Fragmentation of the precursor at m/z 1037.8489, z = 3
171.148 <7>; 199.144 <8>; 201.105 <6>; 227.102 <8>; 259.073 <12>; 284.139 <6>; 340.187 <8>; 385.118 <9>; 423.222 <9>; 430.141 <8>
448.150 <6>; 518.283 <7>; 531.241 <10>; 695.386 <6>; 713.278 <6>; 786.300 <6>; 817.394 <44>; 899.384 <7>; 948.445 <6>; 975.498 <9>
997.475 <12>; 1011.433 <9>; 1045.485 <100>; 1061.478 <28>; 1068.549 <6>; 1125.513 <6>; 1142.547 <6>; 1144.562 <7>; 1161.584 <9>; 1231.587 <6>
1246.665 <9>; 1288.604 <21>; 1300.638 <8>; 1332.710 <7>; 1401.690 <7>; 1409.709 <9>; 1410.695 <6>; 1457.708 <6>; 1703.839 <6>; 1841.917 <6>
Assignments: 518.283 -> y4, 817.394 -> y7, 948.445 -> y8, 1045.485 -> y9, 1144.562 -> y10, 1231.587 -> y11, 1288.604 -> y12, 1401.690 -> y13, 1841.917 -> y17, 1332.710 -> y24 2+, 448.150 -> b4, 1142.547 -> b10, 1409.709 -> y26-NH3 2+, 259.073 -> b2-H2O, 430.141 -> b4-H2O, 713.278 -> b6-H2O, 1011.433 -> b9-H2O, 1125.513 -> b10-NH3, 975.498 -> b18-H2O 2+, 227.102 -> int(PE), 284.139 -> int(PW), 340.187 -> int(PEL), 695.386 -> int(PWLNAI)
Match: EM[Oxidation]GNPWLNAIKPELTIGSVPMPSDEEIK [90%]
Mods: oxidation on M2; Formula: C137H219N33O45S2; Error: -1.8 ppm; Explained intensity: 67%; Cleavages seen: 11 of 27; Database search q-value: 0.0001; Source protein: Uncharacterized lipoprotein aq_1262 (aq_1262, O67301); Protein positions: 98-125; Species: Aquifex aeolicus; Precursor neutral mass: 3110.525 Da; Residues whose order the peaks leave open: E1-N4, P5-I10, P12-T15, P22-D24, E25-K28

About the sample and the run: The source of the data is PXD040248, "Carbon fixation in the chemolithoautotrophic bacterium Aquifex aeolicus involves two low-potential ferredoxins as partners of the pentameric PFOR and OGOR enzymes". Organism: Aquifex aeolicus. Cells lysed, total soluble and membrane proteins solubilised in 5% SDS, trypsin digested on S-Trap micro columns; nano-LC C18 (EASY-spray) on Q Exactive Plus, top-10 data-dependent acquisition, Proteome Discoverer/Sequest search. Enzyme used for proteolysis: trypsin. Peptides were fragmented with HCD.